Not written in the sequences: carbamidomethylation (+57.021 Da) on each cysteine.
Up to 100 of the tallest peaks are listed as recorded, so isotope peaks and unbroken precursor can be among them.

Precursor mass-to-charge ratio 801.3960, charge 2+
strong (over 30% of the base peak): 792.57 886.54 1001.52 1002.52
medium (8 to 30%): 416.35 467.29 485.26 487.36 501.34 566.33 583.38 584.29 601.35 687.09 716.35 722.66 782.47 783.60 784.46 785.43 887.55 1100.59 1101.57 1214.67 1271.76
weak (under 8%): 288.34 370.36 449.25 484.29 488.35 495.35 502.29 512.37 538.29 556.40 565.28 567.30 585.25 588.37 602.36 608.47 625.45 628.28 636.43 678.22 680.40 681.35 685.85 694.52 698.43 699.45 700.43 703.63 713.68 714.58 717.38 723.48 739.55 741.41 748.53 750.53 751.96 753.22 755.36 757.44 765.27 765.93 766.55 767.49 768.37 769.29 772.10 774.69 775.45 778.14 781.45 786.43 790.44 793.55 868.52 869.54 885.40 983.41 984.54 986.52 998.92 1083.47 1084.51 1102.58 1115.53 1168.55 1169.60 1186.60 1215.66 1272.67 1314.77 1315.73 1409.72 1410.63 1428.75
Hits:
1. ASATGNVDSPNTAQLR | 99%
Modifications: none | Molecular formula: C64H108N22O26 | Theoretical neutral mass: 1600.7805 Da | Precursor error: -1.9 ppm | Matched intensity: 66% | Observed mass: 1600.777 Da | Order not shown by the fragments: A1-S2, S9-N11, L15-R16
Identified fragments: 1001.52 y9, 792.57 prec-H2O++, 886.54 y8, 1002.52 y9 M+1, 687.09 y13++, 887.55 y8 M+1, 584.29 b7-NH3, 716.35 b8, 487.36 y4, 722.66 y14++, 782.47 y7-NH3, 1100.59 y10, 583.38 b7-H2O, 601.35 b7, 416.35 y3, 1271.76 y12, 1214.67 y11, 501.34 y9++, 485.26 b6-NH3, 717.38 b8 M+1, 1272.67 y12 M+1, 1168.55 b13-H2O, 984.54 y9-NH3, 588.37 y5, 1186.60 b13, 1215.66 y11 M+1, 781.45 y7-H2O, 484.29 b6-H2O, 1115.53 b12, 1314.77 b14, 288.34 y2, 585.25 b7-NH3 M+1, 488.35 y4 M+1, 1409.72 b15-H2O, 869.54 y8-NH3, 502.29 b6, 775.45 a9, 602.36 b7 M+1, 986.52 a11, 698.43 b8-H2O, 1315.73 b14 M+1, 868.52 y8-H2O

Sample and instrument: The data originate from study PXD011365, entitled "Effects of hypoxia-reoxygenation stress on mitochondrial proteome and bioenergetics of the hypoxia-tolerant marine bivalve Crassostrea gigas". The sample originates from Magallana gigas. The sample: material: gill mitochondria; extract: phosphoprotein-enriched mitochondrial proteins. Digest: trypsin. Low-resolution MS/MS; allow 0.5 m/z on fragment masses.